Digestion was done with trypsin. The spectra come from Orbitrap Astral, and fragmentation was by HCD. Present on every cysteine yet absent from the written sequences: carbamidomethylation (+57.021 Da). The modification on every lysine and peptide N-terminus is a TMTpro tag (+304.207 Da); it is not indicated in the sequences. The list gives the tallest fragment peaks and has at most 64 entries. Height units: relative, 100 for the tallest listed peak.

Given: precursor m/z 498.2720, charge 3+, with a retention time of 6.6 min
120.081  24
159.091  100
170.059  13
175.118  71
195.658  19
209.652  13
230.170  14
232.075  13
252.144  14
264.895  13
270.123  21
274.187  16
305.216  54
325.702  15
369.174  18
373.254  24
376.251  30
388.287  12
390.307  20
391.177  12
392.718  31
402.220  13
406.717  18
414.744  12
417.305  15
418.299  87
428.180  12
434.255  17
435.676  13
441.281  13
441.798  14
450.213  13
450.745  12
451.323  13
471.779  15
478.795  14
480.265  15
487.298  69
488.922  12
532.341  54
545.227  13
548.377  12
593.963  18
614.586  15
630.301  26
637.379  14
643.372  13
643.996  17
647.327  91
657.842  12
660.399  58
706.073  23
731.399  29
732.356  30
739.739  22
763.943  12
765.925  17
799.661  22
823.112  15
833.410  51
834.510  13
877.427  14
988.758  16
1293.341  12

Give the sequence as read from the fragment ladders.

The 3+ precursor ion, m/z 498.2720, has neutral mass 1491.794 Da.

From a start of water plus a proton (19.018), the y ions read from the C-terminal end:
y1 175.118: +156.100 = R
y2 274.187: +99.069 = V
y3 373.254: +99.067 = V
y4 487.298: +114.044 = N
y5 647.327: +160.029 = C(+57.02)
y6 833.410: +186.083 = W
Last y -> MH+ (whole peptide): 659.39 = a gap, left open

b series, N-terminal residue first, counted from a proton (1.007):
b1 418.299: +417.292 = L/I with the terminal +304.21
b2 532.341: +114.042 = N
b3 660.399: +128.058 = Q

Peptide match LNQWCNVVR; calc. mass 1491.794 Da. The ladders do not distinguish L from I.

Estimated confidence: 0.99
Matched peaks:
m/z 175.118: y1
m/z 274.187: y2
m/z 373.254: y3
m/z 487.298: y4
m/z 647.327: y5
m/z 833.410: y6
m/z 418.299: b1
m/z 532.341: b2
m/z 660.399: b3
m/z 630.301: y5-NH3
m/z 643.372: b3-NH3
m/z 390.307: a1
m/z 159.091: W immonium
m/z 305.216: whole tag